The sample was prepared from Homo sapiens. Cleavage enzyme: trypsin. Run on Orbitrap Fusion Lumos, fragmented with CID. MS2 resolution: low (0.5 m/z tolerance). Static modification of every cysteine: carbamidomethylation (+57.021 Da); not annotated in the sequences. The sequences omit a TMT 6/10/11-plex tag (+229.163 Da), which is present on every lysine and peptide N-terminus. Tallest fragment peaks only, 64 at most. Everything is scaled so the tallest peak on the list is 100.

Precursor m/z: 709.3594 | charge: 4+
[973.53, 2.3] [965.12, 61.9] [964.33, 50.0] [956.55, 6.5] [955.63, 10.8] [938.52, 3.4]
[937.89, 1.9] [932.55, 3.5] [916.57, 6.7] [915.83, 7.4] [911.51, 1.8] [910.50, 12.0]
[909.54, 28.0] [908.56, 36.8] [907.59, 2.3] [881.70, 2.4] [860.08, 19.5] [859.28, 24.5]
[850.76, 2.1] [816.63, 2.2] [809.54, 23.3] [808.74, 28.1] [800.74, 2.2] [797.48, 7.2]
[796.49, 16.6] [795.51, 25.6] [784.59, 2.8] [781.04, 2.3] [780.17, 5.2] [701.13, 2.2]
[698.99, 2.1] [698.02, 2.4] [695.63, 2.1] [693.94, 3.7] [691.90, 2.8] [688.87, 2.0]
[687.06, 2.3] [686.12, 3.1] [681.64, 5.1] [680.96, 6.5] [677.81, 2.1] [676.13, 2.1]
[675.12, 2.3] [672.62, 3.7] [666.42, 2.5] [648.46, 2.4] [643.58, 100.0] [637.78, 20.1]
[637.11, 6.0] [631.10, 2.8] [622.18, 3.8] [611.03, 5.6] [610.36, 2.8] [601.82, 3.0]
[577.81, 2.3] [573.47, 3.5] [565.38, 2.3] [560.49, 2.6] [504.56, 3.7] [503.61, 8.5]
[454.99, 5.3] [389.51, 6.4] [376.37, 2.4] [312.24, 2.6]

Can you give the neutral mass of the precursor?
Evaluating 4 × (m/z − 1.00728) gives 2833.408 Da.

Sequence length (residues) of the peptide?
Length: 23 residues.

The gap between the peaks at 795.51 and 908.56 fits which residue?
That is a gap of 113.05, so it matches leucine or isoleucine (L/I) (residue mass 113.08).

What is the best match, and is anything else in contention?
MGFTELPLTGSTFHDQIAM[Oxidation]LSHR
Confidence in the match: very high

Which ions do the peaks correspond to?
312.24 (y2 +HR), 808.74 (y14^2), 859.28 (y15^2 +T), 964.33 (y17^2 +PL), 565.38 (b3 +MGF), 666.42 (b4 +T), 795.51 (b5 +E), 908.56 (b6 +L), 503.61 (b7^2 +P), 796.49 (b5 M+1)

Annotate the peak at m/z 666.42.
Peak m/z 666.42 -> b4: the first 4 residues (MGFT), charge 1+.

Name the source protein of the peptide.
Isoform 2 of Double-stranded RNA-specific adenosine deaminase (ADAR, P55265-2), residues 802 to 824; it is shared, with other genes numbering 1.

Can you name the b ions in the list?
b3, b4, b5, b6 and b7.

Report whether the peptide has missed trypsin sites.
No, none.